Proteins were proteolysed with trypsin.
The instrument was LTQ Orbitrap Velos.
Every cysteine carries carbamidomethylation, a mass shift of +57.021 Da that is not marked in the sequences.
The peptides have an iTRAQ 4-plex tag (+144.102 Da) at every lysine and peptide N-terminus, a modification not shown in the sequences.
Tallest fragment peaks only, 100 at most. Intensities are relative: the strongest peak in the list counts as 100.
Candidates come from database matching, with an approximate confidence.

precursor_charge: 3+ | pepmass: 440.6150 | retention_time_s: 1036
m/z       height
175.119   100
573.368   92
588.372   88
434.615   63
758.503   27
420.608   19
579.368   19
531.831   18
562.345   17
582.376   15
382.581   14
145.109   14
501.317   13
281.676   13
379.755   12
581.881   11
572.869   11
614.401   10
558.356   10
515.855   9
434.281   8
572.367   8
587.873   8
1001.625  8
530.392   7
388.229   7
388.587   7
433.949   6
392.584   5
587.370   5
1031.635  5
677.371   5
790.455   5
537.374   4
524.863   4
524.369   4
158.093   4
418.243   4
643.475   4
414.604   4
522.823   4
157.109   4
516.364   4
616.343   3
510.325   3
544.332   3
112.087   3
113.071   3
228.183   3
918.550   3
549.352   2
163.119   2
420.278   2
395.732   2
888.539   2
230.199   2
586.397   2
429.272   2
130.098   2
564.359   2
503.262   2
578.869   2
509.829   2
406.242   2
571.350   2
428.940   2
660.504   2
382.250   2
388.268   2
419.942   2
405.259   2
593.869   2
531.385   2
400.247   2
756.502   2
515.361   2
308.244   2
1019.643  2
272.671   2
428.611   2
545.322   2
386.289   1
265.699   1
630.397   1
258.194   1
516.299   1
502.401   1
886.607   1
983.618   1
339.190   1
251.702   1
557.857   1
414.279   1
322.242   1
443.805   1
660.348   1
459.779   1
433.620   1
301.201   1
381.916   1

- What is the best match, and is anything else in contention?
  LKLDKDR
Est. probability: 0.99

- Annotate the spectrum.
  112.087 → imm R-NH3
145.109 → cleaved tag
157.109 → y1-H2O
158.093 → y1-NH3
175.119 → y1
230.199 → a1
258.194 → b1
265.699 → b2(2+)
272.671 → y3-H2O(2+)
281.676 → y3(2+)
322.242 → b3(2+)
339.190 → y4(2+)
379.755 → b4(2+)
386.289 → internal KL
395.732 → y5(2+)
434.615 → p-H2O(3+)
501.317 → internal KLD
502.401 → a2
503.262 → internal DKD
515.855 → b5(2+)
522.823 → y6-H2O(2+)
530.392 → b2
531.831 → y6(2+)
544.332 → y3-H2O
545.322 → y3-NH3
562.345 → y3
564.359 → b6-H2O(2+)
573.368 → b6(2+)
616.343 → internal LDKD
643.475 → b3
660.348 → y4-NH3
677.371 → y4
758.503 → b4
790.455 → y5

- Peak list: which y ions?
  y1, y3, y4, y5 and y6.

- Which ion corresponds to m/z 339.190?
  m/z 339.190 is y4(2+): the last 4 residues (DKDR), charge 2+.

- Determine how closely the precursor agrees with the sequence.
  The error is -5.0 ppm relative to the theoretical m/z of 440.6172.